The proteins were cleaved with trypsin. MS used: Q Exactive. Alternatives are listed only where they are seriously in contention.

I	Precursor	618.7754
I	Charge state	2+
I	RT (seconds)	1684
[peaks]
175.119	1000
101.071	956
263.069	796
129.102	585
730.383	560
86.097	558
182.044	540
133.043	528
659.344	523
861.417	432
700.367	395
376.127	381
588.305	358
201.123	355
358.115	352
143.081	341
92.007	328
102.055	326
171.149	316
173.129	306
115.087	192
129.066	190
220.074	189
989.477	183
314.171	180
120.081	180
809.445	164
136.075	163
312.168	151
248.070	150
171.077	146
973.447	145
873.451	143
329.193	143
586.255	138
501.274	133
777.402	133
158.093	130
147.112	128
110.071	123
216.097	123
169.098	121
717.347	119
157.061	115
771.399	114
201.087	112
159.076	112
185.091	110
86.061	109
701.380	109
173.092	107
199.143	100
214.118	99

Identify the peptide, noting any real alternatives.
C[Carbamidomethyl]SQMAAANLDR (99%)

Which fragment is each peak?
ion	m/z
imm L/I	86.097
imm Q	101.071
a1	133.043
y1-17	158.093
y1	175.119
AAA internal	214.118
a2	220.074
b2	248.070
b3-18	358.115
b3	376.127
y5	588.305
y6	659.344
y7	730.383
y8	861.417
y9	989.477

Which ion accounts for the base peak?
m/z 175.119 represents y1, namely the last residue (R), charge 1+.

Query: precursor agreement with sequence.
The m/z should be 618.7766 in theory, so the error is -2.0 ppm.

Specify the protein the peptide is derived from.
Uncharacterized protein (PANT1444_LOCUS19374, A0A7S0NE89), residues 77 to 87.

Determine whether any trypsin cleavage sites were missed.
No missed cleavages.